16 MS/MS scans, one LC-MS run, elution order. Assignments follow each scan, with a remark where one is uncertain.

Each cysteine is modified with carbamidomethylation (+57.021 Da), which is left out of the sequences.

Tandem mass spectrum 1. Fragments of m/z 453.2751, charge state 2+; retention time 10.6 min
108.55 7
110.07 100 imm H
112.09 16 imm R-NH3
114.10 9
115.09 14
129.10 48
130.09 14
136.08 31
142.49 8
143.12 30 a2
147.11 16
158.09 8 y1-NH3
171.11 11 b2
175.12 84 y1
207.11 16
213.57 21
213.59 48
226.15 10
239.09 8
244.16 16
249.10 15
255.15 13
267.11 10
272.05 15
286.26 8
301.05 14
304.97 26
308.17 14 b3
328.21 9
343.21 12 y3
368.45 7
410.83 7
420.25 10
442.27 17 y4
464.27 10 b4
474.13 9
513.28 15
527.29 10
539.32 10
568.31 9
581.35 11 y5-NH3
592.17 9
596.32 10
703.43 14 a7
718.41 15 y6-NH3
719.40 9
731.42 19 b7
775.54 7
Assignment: VAHRVPAR
Posterior probability: 0.99
Monoisotopic mass: 904.5355 Da; Mass error: +0.1 ppm; Protein match: Folate-binding protein YgfZ (ERS027646_04564, A0A655AWQ3); Order taken from the database: V1-A2, P6-A7

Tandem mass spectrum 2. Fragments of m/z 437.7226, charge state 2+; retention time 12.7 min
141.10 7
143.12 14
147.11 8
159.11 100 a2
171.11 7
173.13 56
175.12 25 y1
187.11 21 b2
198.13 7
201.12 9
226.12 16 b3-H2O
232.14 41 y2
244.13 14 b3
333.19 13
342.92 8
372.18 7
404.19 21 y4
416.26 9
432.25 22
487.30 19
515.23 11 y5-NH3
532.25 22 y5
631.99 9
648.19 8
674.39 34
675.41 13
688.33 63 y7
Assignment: SVGVQGDGR
Posterior probability: 0.99
Monoisotopic mass: 873.4304 Da; Mass error: +0.2 ppm; Protein match: GMP synthase [glutamine-hydrolyzing] (guaA, P9WMS7); Order taken from the database: S1-V2, G6-D7

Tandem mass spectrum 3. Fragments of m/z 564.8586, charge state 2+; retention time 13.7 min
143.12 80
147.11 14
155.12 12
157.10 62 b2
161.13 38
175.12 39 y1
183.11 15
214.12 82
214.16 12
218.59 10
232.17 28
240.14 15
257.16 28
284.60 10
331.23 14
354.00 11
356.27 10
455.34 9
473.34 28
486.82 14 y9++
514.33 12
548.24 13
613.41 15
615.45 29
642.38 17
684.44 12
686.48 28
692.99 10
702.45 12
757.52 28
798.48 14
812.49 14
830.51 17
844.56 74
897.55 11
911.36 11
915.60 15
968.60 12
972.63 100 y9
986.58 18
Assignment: VGISSVLKIGR
Posterior probability: 0.60

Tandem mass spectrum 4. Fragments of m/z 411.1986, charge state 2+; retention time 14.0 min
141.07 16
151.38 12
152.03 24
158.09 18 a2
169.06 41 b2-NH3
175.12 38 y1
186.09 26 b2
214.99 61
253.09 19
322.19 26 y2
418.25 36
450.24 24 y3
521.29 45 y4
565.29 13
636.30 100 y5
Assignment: GQDAQFR
Posterior probability: 0.99
Monoisotopic mass: 820.3828 Da; Mass error: -0.1 ppm; Protein match: FHA domain-containing protein FhaA (fhaA, P71590); Order taken from the database: G1-Q2

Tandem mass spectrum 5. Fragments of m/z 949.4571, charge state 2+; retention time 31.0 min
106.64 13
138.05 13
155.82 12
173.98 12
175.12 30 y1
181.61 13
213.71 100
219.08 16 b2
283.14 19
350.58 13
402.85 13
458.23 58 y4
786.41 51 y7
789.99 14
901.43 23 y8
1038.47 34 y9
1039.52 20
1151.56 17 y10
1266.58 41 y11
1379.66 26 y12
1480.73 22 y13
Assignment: AM[+15.9949]QATIDLHDSLQPGER
Posterior probability: 0.99
Monoisotopic mass: 1896.9000 Da; Mass error: -0.2 ppm; Protein match: Sec translocon accessory complex subunit YajC (yajC, P9WL75); Order taken from the database: A1-M2, Q3-A4, S11-Q13, P14-E16

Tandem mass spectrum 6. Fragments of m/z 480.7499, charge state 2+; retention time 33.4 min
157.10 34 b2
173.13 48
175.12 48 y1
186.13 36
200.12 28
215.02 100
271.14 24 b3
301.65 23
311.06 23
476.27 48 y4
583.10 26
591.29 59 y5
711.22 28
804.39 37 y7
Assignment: GVNVDAVMR
Posterior probability: 0.99
Monoisotopic mass: 959.4859 Da; Mass error: -0.6 ppm; Protein match: SMC-Scp complex subunit ScpB (scpB, A0A045H3H4); Order taken from the database: G1-V2, A6-M8

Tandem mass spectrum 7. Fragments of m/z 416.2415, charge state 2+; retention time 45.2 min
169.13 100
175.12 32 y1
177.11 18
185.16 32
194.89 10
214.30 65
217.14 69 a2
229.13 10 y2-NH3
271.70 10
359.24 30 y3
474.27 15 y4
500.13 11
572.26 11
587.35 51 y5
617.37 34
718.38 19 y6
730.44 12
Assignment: LMLDIAR
Posterior probability: 0.99
Monoisotopic mass: 830.4684 Da; Mass error: +0.0 ppm; Order taken from the database: I5-A6

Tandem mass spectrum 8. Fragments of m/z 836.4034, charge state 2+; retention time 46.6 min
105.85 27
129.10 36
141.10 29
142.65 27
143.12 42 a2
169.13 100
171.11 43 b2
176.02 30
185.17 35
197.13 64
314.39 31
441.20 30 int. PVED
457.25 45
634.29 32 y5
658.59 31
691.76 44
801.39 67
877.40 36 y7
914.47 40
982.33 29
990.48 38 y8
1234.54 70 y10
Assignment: GIAPVEDIQDCVEAR
Posterior probability: 0.90
Monoisotopic mass: 1670.7934 Da; Mass error: -0.7 ppm; Protein match: Vitamin B12-dependent ribonucleoside-diphosphate reductase (nrdZ, P9WH77); Order taken from the database: G1-I2, A3-V5, E6-D7, Q9-D10, C11-R15

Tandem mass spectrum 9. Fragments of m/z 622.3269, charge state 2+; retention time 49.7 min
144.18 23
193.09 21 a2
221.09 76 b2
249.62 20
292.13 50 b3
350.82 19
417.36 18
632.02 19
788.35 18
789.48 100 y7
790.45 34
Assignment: YGAYPYAIAVR
Posterior probability: 0.90
Monoisotopic mass: 1242.6397 Da; Mass error: -0.4 ppm; Protein match: NAD-specific glutamate dehydrogenase (gdh, O53203); Order taken from the database: Y1-G2, P5-R11

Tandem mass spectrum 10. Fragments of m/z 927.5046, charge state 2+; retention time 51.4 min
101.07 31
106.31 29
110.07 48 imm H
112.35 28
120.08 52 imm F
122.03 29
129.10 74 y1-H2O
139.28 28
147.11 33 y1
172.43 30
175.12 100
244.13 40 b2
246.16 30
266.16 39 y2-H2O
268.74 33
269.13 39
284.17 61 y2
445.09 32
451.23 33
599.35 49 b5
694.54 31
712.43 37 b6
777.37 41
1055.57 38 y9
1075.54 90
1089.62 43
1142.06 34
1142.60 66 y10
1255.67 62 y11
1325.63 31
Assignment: KDELLLSPDEFAIVHK
Posterior probability: 0.90
Monoisotopic mass: 1852.9935 Da; Mass error: +0.6 ppm; Protein match: Transcription termination factor Rho (rho, P9WHF3); Order taken from the database: K1-D2, E3-L5, P8-V14

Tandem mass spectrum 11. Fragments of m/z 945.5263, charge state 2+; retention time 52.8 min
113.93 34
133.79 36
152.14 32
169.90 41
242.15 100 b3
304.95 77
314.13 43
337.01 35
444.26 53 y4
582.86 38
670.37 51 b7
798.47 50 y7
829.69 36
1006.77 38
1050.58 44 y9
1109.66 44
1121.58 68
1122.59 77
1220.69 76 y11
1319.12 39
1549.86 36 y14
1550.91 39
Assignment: AGLVTEVVAHDQLLPTAR
Posterior probability: 0.90
Monoisotopic mass: 1889.0371 Da; Mass error: +0.5 ppm; Protein match: Enoyl-CoA hydratase (echA16, A0A5R1Z6C3); Order taken from the database: A1-L3, T5-V7, V8-A9, H10-D11, Q12-L14, P15-R18

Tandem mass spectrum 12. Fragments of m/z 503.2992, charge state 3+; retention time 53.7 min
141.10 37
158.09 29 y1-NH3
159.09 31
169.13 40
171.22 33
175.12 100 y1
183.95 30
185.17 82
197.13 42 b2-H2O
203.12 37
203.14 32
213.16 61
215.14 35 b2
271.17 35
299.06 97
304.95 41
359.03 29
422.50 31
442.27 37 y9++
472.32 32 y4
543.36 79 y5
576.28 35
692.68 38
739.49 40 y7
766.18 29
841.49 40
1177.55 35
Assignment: LTELPAGSPVAVVVR
Posterior probability: 0.90
Monoisotopic mass: 1506.8770 Da; Mass error: -0.8 ppm; Protein match: Iron-dependent repressor IdeR (ideR, P9WMH1); Order taken from the database: L1-T2, E3-A6, G7-S8, P9-V10

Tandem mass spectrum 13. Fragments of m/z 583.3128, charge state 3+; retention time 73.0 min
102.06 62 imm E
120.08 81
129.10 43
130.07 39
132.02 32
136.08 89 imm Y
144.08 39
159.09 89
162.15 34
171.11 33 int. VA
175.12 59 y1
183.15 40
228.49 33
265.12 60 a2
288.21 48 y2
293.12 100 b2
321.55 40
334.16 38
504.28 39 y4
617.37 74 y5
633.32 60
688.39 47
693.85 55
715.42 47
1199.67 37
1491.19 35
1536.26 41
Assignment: YEVAVAVEQAALSELR
Posterior probability: 0.90
Monoisotopic mass: 1746.9152 Da; Mass error: +0.8 ppm; Protein match: Putative citrate synthase 2 (citA, P9WPD3); Order taken from the database: Y1-E2, V3-A11, S13-E14

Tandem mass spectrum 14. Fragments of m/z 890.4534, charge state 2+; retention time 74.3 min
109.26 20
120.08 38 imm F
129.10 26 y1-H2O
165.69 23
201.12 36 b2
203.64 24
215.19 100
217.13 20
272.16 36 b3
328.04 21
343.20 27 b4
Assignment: SLAAAPFADILWM[+15.9949]ETK
Posterior probability: 0.60

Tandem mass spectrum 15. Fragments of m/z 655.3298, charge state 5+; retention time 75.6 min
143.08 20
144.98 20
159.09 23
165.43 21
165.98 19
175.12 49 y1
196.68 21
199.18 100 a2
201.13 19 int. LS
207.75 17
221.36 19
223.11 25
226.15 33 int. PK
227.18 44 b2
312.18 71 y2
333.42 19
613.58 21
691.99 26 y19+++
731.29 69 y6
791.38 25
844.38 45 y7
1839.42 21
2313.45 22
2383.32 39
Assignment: LLSYPKPVVMACTGHAIAMGAFLLSCGDHR
Posterior probability: 0.60

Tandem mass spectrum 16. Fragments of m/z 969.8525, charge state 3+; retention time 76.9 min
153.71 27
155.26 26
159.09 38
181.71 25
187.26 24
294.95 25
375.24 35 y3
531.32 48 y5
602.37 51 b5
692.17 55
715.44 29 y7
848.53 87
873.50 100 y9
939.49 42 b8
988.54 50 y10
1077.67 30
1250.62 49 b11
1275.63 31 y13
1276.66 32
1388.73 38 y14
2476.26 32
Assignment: IFDLLEHAPVDVAVLTDADGTLAGVLSR
Posterior probability: 0.90
Monoisotopic mass: 2906.5389 Da; Mass error: -1.1 ppm; Protein match: GMP reductase (guaB1, P9WKI3); Order taken from the database: I1-L5, E6-A8, P9-D11, V12-V14, T16-A18, G20-T21, L22-A23, G24-V25, L26-R28

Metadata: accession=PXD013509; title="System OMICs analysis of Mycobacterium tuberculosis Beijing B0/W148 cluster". The sample is from Mycobacterium tuberculosis. Sample conditions: material: cells; medium: Middlebrook 7H9 with OADC; extract: whole-cell lysate, in-gel trypsin digest. The enzyme used for digestion was trypsin. The instrument was Q Exactive.